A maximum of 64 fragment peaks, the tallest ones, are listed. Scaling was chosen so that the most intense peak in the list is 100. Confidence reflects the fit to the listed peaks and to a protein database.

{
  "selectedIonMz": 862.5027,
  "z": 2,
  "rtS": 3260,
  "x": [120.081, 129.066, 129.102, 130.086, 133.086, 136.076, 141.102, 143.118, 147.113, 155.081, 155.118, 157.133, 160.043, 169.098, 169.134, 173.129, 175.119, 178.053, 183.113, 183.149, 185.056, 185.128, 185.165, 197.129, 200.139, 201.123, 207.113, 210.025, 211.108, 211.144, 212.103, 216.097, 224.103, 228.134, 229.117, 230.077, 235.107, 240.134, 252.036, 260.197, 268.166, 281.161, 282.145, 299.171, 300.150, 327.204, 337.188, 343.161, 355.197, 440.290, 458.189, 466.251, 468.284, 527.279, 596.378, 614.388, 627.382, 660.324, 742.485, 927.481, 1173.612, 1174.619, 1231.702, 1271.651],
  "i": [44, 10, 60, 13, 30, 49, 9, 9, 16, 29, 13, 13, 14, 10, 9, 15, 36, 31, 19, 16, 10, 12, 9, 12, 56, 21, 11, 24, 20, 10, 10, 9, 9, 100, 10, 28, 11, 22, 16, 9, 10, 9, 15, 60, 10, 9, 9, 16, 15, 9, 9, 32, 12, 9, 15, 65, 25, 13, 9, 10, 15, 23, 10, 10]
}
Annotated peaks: 228.134 [b2]; 614.388 [y6]; 299.171 [b3]; 129.102 [y1-H2O]; 200.139 [a2]; 211.108 [b2-NH3]; 343.161 [internal-DIN]; 147.113 [y1]; 596.378 [y6-H2O]; 282.145 [b3-NH3]; 355.197 [internal-PGSL]; 130.086 [y1-NH3]; 468.284 [internal-PGSLL]; 527.279 [b5]; 260.197 [y2]; 742.485 [y7]; 281.161 [b3-H2O]; 458.189 [internal-DIND]
Proposed sequence: NLALDINDLKPGSLLK (90%)
Precursor mass error: +1.7 ppm
Explained intensity: 40%
Bonds covered: 7 of 15
Protein: CCR4-NOT transcription complex subunit 1 (cnot1.L, A0A1L8GLF8)
Location: 1275-1290
Neutral mass: 1722.991 Da
Residues the ladder does not order: N1-L2, L4-D5, I6-L9, P11-L14

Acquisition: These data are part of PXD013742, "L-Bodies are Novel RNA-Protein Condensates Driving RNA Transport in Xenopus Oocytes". Organism(s): Xenopus laevis. The study isolates L-bodies, RNA-protein condensates involved in RNA localization in Xenopus oocytes, and characterizes their proteome. Cross-linked stage II oocyte lysate was separated by size-exclusion chromatography, and void-volume fraction pools were immunoprecipitated with antibodies against an hnRNP protein or Staufen, or with control IgG, for LC-MS/MS. Sample conditions: material: oocyte lysate, cross-linked, size-exclusion void-volume fractions; time: stage II oocyte. The proteins had been digested by trypsin. Which instrument? Q Exactive.